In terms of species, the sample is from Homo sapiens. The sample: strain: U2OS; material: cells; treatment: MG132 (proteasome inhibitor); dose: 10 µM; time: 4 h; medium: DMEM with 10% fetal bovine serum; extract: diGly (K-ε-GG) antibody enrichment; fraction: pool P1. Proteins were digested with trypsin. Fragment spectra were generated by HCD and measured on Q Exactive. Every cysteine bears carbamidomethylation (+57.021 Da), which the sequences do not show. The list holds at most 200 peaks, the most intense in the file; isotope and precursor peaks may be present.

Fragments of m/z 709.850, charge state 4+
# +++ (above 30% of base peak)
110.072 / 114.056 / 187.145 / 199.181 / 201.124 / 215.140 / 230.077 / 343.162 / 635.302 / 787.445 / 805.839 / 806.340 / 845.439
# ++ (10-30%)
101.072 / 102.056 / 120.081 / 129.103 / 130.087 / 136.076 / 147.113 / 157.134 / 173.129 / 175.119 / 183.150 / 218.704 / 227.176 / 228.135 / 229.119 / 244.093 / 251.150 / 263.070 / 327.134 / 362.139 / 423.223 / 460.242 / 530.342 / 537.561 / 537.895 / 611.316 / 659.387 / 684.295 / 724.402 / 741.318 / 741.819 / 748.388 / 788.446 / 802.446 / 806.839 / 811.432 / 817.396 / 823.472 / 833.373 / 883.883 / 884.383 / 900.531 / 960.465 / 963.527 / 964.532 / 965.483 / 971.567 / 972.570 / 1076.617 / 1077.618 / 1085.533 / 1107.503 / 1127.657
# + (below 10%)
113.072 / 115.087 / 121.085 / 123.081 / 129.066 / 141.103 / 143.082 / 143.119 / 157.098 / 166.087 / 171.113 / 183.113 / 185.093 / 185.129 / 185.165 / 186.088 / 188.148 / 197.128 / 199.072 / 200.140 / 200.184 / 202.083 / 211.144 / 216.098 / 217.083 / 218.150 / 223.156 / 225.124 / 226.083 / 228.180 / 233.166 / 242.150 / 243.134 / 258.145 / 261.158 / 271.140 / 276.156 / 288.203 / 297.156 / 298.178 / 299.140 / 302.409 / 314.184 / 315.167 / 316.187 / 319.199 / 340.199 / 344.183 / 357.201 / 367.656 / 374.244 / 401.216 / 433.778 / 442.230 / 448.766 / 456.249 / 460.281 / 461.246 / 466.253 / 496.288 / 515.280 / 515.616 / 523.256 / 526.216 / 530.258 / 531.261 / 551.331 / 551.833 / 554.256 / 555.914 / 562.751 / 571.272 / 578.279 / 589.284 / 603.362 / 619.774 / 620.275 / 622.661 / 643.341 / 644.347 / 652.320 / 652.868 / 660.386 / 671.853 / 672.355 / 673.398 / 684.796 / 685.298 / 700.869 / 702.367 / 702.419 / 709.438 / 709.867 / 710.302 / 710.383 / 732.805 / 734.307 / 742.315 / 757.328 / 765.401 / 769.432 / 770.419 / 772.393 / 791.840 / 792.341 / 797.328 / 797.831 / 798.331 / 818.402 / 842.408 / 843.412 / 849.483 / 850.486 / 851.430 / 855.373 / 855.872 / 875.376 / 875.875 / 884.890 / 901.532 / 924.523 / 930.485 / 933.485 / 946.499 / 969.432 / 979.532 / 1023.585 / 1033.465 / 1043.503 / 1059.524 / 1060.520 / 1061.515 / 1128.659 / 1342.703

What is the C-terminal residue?
R, that is, arginine.

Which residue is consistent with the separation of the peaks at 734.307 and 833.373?
The gap is 99.066, which matches valine (V), residue mass 99.068.

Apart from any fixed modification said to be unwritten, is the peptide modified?
Yes. Modification list: a diglycine remnant of ubiquitin on K21.

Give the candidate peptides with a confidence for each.
HIDCAHVYQNENEVGVAIQEK[GG]LR, almost certain

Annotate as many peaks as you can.
y1 = 175.119; y2 = 288.203; y3 = 530.342; y4 = 659.387; y5 = 787.445; y6 = 900.531; y7 = 971.567; y9 = 1127.657; b2 = 251.150; b6 = 734.307; b6^2 = 367.656; b7 = 833.373; b9^2 = 562.751; b10^2 = 619.774; b11^2 = 684.295; b12^2 = 741.318; b13^2 = 805.839; b13^3 = 537.561; b14^2 = 855.373; b15^2 = 883.883; y5-H2O = 769.432; y5-NH3 = 770.419; b12-NH3^2 = 732.805; b13-NH3^2 = 797.328; b15-NH3^2 = 875.376; a2 = 223.156; internal-GVA = 228.135; internal-NEV = 343.162; internal-AIQE = 442.230; imm(Q) = 101.072; imm(E) = 102.056; imm(H) = 110.072; imm(Y) = 136.076; b13^3 13C = 537.895; b10^2 13C = 620.275; y4 13C = 660.386; b11^2 13C = 684.796; b11^2 13C2 = 685.298; b12^2 13C = 741.819; b12^2 13C2 = 742.315; y5 13C = 788.446; b13-NH3^2 13C = 797.831; b13-NH3^2 13C2 = 798.331; b13^2 13C = 806.340; b13^2 13C2 = 806.839; b14^2 13C = 855.872; b15-NH3^2 13C = 875.875; b15^2 13C = 884.383; b15^2 13C2 = 884.890; y6 13C = 901.532; y7 13C = 972.570; y9 13C = 1128.659

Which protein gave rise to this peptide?
Aldo-keto reductase family 1 member B1 (AKR1B1, P15121), residues 42 to 64.

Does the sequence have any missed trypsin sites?
The peptide contains none.

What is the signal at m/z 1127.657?
That's y9 at m/z 1127.657, in other words the last 9 residues (GVAIQEKLR), charge 1+.